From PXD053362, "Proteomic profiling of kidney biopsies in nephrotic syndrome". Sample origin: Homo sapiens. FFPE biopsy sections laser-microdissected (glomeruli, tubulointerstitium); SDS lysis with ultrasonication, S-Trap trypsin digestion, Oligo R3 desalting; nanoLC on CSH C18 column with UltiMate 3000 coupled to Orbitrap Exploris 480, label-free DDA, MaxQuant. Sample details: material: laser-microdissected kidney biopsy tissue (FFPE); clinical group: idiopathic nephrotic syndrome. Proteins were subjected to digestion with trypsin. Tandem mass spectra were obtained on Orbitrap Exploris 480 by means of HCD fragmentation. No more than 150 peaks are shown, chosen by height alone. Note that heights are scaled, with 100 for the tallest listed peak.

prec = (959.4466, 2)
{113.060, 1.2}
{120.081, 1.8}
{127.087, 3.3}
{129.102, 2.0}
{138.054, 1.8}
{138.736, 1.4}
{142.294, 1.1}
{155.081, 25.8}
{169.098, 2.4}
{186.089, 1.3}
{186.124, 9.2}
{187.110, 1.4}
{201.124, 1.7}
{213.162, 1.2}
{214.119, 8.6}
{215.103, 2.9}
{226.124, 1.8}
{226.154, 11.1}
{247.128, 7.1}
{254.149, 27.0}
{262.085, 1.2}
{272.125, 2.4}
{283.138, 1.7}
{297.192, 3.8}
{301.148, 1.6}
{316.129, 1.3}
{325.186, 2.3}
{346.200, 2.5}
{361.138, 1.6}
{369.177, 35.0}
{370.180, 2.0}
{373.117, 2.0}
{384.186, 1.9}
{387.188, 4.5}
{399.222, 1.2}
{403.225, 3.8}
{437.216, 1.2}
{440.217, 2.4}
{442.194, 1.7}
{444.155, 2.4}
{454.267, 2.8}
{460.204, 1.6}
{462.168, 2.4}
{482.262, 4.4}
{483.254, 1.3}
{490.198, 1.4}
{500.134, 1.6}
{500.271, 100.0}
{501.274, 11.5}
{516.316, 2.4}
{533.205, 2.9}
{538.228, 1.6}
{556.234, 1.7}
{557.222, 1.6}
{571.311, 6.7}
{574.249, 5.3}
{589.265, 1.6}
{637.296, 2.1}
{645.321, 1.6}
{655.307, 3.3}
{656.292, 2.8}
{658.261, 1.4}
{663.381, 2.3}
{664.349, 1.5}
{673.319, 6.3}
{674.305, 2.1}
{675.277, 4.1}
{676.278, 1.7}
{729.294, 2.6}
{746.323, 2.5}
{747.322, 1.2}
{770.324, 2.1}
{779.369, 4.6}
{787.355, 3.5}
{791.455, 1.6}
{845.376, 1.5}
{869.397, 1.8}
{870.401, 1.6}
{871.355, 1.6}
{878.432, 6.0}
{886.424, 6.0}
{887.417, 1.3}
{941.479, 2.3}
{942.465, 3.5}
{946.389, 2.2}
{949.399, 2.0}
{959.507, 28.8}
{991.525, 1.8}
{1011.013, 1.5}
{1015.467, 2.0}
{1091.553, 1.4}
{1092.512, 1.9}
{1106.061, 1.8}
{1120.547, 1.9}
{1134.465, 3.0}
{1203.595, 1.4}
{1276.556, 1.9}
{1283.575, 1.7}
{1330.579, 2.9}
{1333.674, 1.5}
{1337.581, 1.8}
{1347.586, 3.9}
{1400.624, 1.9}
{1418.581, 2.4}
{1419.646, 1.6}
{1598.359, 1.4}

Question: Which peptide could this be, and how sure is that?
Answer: NVSTGDVNVEM(+15.99)NAAPGVDL, probability 99%

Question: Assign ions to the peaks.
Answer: 500.271: y5, 369.177: int PGVD, 254.149: int PGV, 155.081: int PG, 501.274: y5 13C, 186.124: a2, 214.119: b2, 247.128: y2, 571.311: y6, 673.319: b7, 886.424: b9, 574.249: b6, 482.262: y5-H2O, 1347.586: b13, 403.225: y4, 787.355: b8, 655.307: b7-H2O, 127.087: int PG-CO, 1330.579: b13-NH3, 215.103: int DV, 656.292: b7-NH3, 346.200: y3, 462.168: int EM(+15.99)NA, 169.098: int AP, 272.125: int GDV, 325.186: int APGV, 770.324: b8-NH3, 370.180: int PGVD 13C, 1015.467: b10, 1276.556: b12, 384.186: b4-H2O, 1400.624: b14-H2O, 869.397: b9-NH3, 442.194: b5-NH3, 283.138: b3-H2O, 556.234: b6-H2O, 301.148: b3, 870.401: b9-NH3 13C, 557.222: b6-NH3, 645.321: a7, 361.138: int STGD, 187.110: int VS, 490.198: int NVEM(+15.99), 186.089: int NA, 262.085: int M(+15.99)N

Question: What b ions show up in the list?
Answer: b2, b3, b6, b7, b8, b9, b10, b12 and b13.

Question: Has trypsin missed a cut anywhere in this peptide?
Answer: No site was missed.